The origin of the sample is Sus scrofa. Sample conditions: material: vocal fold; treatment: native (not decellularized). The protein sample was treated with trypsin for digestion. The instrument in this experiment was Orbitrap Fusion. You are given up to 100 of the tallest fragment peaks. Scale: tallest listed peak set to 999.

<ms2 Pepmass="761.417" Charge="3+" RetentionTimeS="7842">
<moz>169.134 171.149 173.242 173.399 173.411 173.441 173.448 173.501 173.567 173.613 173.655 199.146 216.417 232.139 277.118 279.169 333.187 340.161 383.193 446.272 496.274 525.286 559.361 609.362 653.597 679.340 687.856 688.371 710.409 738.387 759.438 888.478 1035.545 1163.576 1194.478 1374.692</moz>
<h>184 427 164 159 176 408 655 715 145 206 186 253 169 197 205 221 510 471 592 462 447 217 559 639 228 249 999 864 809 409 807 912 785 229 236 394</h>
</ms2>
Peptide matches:
- VVPVADIITPNQFEAELLTGR	confident
Molecular formula: C103H168N26O32
Bond coverage: 10 of 20
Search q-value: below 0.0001
Measured neutral mass: 2281.229 Da
Residues whose order the peaks leave open: P3-I8, P10-Q12, A15-E16, G20-R21
Annotated peaks: a2 at 171.149 | b2 at 199.146 | y2 at 232.139 | int(FE) at 277.118 | y3 at 333.187 | int(PNQ) at 340.161 | int(PVAD) at 383.193 | y4 at 446.272 | int(PVADI) at 496.274 | y5 at 559.361 | int(PVADII) at 609.362 | y12-17^2 at 679.340 | y12^2 at 687.856 | y13^2 at 738.387 | y7 at 759.438 | y8 at 888.478 | y9 at 1035.545 | y12 at 1374.692